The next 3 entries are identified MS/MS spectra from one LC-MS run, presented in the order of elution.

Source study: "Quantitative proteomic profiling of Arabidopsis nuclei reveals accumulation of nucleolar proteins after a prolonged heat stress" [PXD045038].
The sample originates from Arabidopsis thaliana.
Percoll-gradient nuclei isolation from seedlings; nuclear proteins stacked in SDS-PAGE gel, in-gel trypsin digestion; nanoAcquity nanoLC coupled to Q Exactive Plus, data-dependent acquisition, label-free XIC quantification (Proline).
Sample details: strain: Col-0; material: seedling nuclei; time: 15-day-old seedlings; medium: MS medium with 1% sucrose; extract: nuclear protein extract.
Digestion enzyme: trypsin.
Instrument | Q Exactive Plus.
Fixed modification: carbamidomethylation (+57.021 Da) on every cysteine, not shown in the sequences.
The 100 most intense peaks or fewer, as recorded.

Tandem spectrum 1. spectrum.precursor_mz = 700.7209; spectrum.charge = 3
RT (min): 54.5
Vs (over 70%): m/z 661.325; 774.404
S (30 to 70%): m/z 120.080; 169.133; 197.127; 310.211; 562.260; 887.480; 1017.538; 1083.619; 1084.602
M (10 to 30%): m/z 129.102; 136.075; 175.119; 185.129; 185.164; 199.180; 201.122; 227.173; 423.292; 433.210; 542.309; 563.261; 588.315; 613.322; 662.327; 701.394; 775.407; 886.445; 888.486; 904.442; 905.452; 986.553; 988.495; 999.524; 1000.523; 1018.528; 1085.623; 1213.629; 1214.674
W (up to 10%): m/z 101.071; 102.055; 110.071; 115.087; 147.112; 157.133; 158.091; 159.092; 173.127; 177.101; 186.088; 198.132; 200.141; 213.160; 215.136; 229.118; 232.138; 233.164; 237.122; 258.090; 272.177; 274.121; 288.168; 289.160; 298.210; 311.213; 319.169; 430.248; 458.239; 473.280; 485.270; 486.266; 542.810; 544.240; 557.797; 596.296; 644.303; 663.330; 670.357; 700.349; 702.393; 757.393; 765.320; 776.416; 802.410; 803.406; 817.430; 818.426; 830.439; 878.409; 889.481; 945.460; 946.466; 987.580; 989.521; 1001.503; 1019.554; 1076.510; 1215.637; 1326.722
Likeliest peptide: KQDLQGFSIPVILVENSGR
Probability correct: 0.99
Mods: none
Monoisotopic mass: 2099.1375 Da
Precursor mass error: +1.6 ppm
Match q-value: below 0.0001
Observed mass: 2099.141 Da
Peak identities: immonium Q (101.071), immonium E (102.055), b2-H2O++ (120.080), y1-NH3 (158.091), int. PV-CO (169.133), int. SI-CO (173.127), y1 (175.119), int. VI-CO (185.164), int. QG (186.088), int. PV (197.127), int. PV 13C (198.132), int. IL-CO (199.180), int. SI (201.122), int. VI (213.160), int. IL (227.173), int. DL (229.118), y2 (232.138), int. IPV (310.211), int. IPV 13C (311.213), y3 (319.169), int. IPVI (423.292), y4 (433.210), b4 (485.270), y10++ (542.309), y10++ 13C (542.810), y5-H2O (544.240), b10++ (557.797), y5 (562.260), y5 13C (563.261), b5-NH3 (596.296), b5 (613.322), y6-NH3 (644.303), y6 (661.325), y6 13C (662.327), y6 13C2 (663.330), b6 (670.357), y7-NH3 (757.393), y7 (774.404), y7 13C (775.407), y7 13C2 (776.416), b7 (817.430), b7 13C (818.426), b8-H2O (886.445), y8 (887.480), y8 13C (888.486), b8 (904.442), b8 13C (905.452), y9 (986.553), b9-H2O (999.524), b9-NH3 (1000.523), b9 (1017.538), y10 (1083.619), b11 (1213.629), b12 (1326.722)

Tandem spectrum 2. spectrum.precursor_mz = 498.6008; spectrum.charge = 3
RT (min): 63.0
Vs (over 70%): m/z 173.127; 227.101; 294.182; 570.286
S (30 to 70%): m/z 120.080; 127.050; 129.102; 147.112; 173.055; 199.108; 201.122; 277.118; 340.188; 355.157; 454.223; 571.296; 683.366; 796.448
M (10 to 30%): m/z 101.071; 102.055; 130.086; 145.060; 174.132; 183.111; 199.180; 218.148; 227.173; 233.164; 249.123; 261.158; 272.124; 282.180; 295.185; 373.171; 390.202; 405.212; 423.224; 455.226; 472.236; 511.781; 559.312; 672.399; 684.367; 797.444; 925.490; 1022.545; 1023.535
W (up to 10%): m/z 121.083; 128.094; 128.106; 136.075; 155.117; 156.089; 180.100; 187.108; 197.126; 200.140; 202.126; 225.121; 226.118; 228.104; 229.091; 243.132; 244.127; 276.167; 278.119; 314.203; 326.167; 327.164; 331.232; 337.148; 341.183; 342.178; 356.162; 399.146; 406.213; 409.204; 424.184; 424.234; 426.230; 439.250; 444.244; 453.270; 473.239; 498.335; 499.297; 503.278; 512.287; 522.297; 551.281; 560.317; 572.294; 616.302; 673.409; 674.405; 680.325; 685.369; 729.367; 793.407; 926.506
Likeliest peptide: GDVTVPELIFEFK
Probability correct: 0.99
Mods: none
Monoisotopic mass: 1492.7813 Da
Precursor mass error: -0.5 ppm
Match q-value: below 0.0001
Observed mass: 1492.781 Da
Peak identities: immonium E (102.055), immonium F (120.080), immonium F 13C (121.083), y1-H2O (129.102), y1-NH3 (130.086), a2 (145.060), y1 (147.112), b2 (173.055), int. VT-CO (173.127), int. VT-CO 13C (174.132), int. VT-H2O (183.111), int. VP (197.126), int. PE-CO (199.108), int. LI-CO (199.180), int. VT (201.122), int. VT 13C (202.126), int. EL-H2O (225.121), int. PE (227.101), int. LI (227.173), int. PE 13C (228.104), int. IF-CO (233.164), int. EL (243.132), a3 (244.127), int. FE-CO (249.123), int. IF (261.158), b3 (272.124), y2-H2O (276.167), int. FE (277.118), int. FE 13C (278.119), y2 (294.182), y2 13C (295.185), int. VPE (326.167), b4-H2O (355.157), b4-H2O 13C (356.162), b4 (373.171), int. IFE (390.202), y3-H2O (405.212), y3-H2O 13C (406.213), y3 (423.224), int. FEF (424.184), int. VPEL (439.250), a5 (444.244), int. PELI (453.270), b5-H2O (454.223), b5-H2O 13C (455.226), b5 (472.236), b5 13C (473.239), y8++ (511.781), y8++ 13C (512.287), b6-H2O (551.281), y4 (570.286), b7-H2O (680.325), y5 (683.366), y5 13C (684.367), y5 13C2 (685.369), b8-H2O (793.407), y6 (796.448), y7 (925.490), y8 (1022.545)

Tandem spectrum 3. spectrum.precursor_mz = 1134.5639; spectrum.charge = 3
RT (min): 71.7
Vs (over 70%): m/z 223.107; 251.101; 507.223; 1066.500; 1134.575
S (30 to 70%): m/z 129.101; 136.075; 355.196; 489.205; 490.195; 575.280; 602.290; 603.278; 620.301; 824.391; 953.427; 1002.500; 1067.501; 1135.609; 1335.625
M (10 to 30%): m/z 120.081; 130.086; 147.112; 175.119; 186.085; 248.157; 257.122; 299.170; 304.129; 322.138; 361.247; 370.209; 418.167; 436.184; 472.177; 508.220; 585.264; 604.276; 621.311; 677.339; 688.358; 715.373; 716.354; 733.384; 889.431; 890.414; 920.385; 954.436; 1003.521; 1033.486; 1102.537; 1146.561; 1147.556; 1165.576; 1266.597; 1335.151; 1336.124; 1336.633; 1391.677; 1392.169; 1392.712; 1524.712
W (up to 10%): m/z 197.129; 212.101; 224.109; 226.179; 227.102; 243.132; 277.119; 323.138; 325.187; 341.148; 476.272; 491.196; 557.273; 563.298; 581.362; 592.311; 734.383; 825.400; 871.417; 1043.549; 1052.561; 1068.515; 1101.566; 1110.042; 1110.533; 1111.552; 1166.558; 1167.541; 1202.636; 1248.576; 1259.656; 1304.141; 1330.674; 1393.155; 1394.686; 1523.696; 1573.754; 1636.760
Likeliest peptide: SYANALISSFEDPEKILEQTVIEM[Oxidation]NSDLTK
Probability correct: 0.99
Mods: oxidation on M24
Monoisotopic mass: 3400.6596 Da
Precursor mass error: +3.0 ppm
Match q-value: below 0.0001
Observed mass: 3400.670 Da
Peak identities: immonium F (120.081), y1-H2O (129.101), y1-NH3 (130.086), immonium Y (136.075), y1 (147.112), int. AN (186.085), a2 (223.107), a2 13C (224.109), int. PE (227.102), int. LE (243.132), y2 (248.157), b2 (251.101), int. ANA (257.122), int. FE (277.119), int. NAL (299.170), b3-H2O (304.129), b3 (322.138), b3 13C (323.138), int. PEK (355.196), y3 (361.247), int. ANAL (370.209), b4-H2O (418.167), b4 (436.184), y4 (476.272), b5-H2O (489.205), b5-NH3 (490.195), b5-NH3 13C (491.196), b5 (507.223), y5 (563.298), int. PEKIL (581.362), a6 (592.311), b6-H2O (602.290), b6-NH3 (603.278), b6-NH3 13C (604.276), b6 (620.301), y6 (677.339), b7-H2O (715.373), b7-NH3 (716.354), b7 (733.384), b7 13C (734.383), y7 (824.391), y7 13C (825.400), b9-H2O (889.431), b9-NH3 (890.414), y8 (953.427), y8 13C (954.436), y9-CH4SO (1002.500), y18-H2O++ (1043.549), y18++ (1052.561), y9 (1066.500), y9 13C (1067.501), y19-NH3++ (1101.566), y19++ (1110.042), y10-H2O (1147.556), y10 (1165.576), b11-NH3 (1166.558), y11 (1266.597), y12-CH4SO (1330.674), y23++ (1335.151), y24++ (1391.677), y24++ 13C (1392.169), y12 (1394.686), y13 (1523.696), b14 (1524.712)